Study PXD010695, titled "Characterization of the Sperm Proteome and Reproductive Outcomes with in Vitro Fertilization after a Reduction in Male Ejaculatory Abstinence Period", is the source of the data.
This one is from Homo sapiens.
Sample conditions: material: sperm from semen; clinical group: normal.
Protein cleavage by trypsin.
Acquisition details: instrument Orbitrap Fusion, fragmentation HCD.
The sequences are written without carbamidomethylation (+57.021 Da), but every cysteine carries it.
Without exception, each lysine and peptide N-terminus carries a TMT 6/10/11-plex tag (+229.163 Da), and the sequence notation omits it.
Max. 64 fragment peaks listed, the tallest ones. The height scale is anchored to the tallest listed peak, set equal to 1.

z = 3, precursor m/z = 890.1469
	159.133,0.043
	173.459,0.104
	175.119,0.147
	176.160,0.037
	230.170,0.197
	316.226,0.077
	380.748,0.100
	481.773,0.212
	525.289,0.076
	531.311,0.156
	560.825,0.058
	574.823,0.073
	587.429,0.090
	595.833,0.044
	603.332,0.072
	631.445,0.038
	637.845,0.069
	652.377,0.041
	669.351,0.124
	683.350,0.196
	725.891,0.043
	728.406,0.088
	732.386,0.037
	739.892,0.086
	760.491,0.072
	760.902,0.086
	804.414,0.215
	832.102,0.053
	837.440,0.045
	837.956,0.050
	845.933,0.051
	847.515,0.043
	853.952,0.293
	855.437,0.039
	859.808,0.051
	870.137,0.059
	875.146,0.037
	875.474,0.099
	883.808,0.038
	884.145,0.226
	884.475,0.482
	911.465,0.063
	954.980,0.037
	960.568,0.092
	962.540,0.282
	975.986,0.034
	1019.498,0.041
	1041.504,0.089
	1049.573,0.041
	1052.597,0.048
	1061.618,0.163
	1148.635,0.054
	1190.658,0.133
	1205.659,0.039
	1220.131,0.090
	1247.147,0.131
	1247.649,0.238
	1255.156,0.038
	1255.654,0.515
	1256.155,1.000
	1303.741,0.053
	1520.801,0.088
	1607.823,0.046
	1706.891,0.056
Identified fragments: 175.119 [y1], 230.170 [intact tag], 316.226 [y3++], 380.748 [y4++], 481.773 [b4++], 525.289 [b5++], 531.311 [y7++], 574.823 [b6++], 587.429 [b1], 595.833 [y8++], 603.332 [b7++], 631.445 [y3], 652.377 [y9++], 683.350 [b8++], 732.386 [y10++], 739.892 [b9++], 760.491 [y4], 760.902 [y11++], 804.414 [b10++], 845.933 [b11-H2O++], 847.515 [b3], 853.952 [y13++], 884.145 [parent-H2O+++], 884.475 [parent-NH3+++], 911.465 [y14++], 954.980 [b13++], 960.568 [y6], 962.540 [b4], 975.986 [y15++], 1019.498 [b14++], 1041.504 [y16++], 1049.573 [b5], 1061.618 [y7], 1148.635 [b6], 1190.658 [y8], 1205.659 [b7], 1303.741 [y9], 1520.801 [y11], 1607.823 [b10], 1706.891 [y13]
Proposed peptide: KMEDSVGCLETAEEVKR
Assignment confidence: almost certain
Competing matches: nothing close
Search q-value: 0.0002